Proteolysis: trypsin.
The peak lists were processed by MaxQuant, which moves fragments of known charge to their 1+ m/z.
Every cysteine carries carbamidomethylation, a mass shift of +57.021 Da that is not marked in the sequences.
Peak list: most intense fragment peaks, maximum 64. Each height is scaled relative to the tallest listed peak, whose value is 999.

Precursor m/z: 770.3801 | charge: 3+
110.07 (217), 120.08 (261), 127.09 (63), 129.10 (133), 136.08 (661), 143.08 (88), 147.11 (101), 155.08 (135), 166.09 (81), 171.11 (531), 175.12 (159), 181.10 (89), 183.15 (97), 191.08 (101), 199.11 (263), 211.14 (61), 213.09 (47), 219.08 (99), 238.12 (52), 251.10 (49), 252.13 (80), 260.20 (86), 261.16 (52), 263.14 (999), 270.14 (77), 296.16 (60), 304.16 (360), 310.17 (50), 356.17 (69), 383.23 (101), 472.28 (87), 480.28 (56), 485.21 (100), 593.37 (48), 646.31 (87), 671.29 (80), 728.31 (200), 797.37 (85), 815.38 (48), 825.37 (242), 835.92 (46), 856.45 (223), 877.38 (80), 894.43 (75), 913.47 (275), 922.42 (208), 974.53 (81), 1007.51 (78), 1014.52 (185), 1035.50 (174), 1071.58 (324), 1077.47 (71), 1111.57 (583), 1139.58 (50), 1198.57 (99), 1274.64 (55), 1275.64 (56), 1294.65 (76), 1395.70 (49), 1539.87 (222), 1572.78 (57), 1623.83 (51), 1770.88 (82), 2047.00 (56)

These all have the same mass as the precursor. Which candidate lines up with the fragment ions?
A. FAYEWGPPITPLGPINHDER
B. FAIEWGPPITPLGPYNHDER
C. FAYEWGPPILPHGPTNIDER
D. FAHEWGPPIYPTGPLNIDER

D. Ion types: b and y; matched: 2 for A, 2 for B, 3 for C and 16 for D.

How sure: 99%
Matched peaks: 175.12 y1, 304.16 y2, 646.31 y5, 856.45 y7, 913.47 y8, 1014.52 y9, 1111.57 y10, 1274.64 y11, 356.17 b3, 485.21 b4, 671.29 b5, 728.31 b6, 825.37 b7, 922.42 b8, 1035.50 b9, 1198.57 b10, 797.37 a7, 894.43 a8, 1007.51 a9, 127.09 internal-GP-CO, 155.08 internal-GP, 171.11 internal-PT-CO, 181.10 internal-PT-H2O, 183.15 internal-PI-CO, 199.11 internal-PT, 211.14 internal-PI, 252.13 internal-GPP, 110.07 H immonium, 120.08 F immonium, 136.08 Y immonium, 1275.64 y11 iso1